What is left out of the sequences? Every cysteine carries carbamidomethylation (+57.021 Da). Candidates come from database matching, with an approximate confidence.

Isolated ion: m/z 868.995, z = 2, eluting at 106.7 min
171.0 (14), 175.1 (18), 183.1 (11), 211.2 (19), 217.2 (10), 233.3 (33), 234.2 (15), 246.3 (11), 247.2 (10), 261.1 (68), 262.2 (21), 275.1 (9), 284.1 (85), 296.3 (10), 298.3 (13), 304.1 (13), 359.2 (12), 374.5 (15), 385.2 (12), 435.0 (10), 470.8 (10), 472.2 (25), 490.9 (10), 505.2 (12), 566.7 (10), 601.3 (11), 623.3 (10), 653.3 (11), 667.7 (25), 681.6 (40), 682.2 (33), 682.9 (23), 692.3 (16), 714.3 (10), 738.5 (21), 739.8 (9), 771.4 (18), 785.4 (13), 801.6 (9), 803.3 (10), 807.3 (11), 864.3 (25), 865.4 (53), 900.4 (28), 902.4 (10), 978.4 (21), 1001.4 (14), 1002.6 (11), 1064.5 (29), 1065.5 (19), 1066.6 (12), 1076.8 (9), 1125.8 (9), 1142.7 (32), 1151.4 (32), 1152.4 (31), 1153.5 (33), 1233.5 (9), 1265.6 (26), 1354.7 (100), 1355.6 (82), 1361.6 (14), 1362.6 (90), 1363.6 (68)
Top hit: GLLVPDELVVELVADR 0.90
Mods: none | Calculated mass: 1735.9720 Da | Explained intensity: 24% | Bonds covered: 7 of 15 | Protein match: Adenylate kinase (adk, D6GQ51) | Position in protein: 56-71 | Organism: Filifactor alocis | Precursor neutral mass: 1735.975 Da | Residues the ladder does not order: G1-L2, P5-D6, E7-L8, V10-D15
Annotated peaks:
* 175.1 = y(1)
* 801.6 = y(7)
* 900.4 = y(8)
* 1142.7 = y(10)
* 1354.7 = y(12)
* 171.0 = b(2)
* 284.1 = b(3)
* 1355.6 = y(12) isotope

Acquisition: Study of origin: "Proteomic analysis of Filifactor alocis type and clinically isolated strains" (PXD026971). Species sampled: Filifactor alocis. Experimental condition: material: cells; medium: fastidious anaerobe agar; time: 3 days; extract: tryptic digest (PreOmics iST). The proteins underwent trypsin digestion. Spectra were recorded on Orbitrap Fusion using HCD fragmentation. Fragment tolerance: 0.5 m/z.